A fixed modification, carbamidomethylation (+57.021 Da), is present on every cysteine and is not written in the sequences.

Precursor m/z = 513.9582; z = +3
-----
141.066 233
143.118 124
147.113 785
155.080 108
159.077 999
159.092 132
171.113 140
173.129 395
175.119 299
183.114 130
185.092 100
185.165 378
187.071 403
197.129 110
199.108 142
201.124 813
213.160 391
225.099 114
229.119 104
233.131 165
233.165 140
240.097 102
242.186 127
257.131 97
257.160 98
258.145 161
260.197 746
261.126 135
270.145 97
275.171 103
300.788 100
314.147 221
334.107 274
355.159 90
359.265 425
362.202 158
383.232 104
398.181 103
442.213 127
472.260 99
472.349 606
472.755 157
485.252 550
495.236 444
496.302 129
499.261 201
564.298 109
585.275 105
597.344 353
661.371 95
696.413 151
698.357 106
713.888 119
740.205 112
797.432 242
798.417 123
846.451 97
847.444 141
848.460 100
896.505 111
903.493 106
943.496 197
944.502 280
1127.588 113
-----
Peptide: LSLVSHELCLLQK
Conf.: high, 99%
Could also be: none found
Theoretical neutral mass: 1538.8490 Da
Precursor error: +2.4 ppm
Intensity explained: 21%
Cleavages seen: 7 of 12
From protein: Leucine rich repeat containing 40 (Lrrc40, A0A8I6GL58)
Position in protein: 461-473
Protein's organism: Rattus norvegicus
Precursor neutral mass: 1538.853 Da
Assigned peaks:
- 147.113: y1
- 173.129: a2
- 183.114: b2-H2O
- 201.124: b2
- 257.160: y2-H2O
- 258.145: y2-NH3
- 275.171: y2
- 564.298: y9^2
- 661.371: y5
- 713.888: y12^2
- 903.493: y7
- 1127.588: y9
Another precursor seems to contribute: DAM(ox)LFPSFIHSQK/3 at m/z 512.92, with b2 187.071, b3 334.107, y3 362.202, y4 499.261, y7 846.451, y8 943.496

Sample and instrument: Sample from Rattus norvegicus. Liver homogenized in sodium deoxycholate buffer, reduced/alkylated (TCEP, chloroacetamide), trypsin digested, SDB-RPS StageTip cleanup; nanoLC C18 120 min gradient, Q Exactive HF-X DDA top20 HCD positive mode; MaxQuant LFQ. Conditions of this sample: strain: Sprague-Dawley; material: liver; treatment: none (standard diet alone); dose: 0 mg/kg body weight; medium: standard diet; time: 12 weeks. Cleavage enzyme: trypsin. Fragmentation technique: HCD.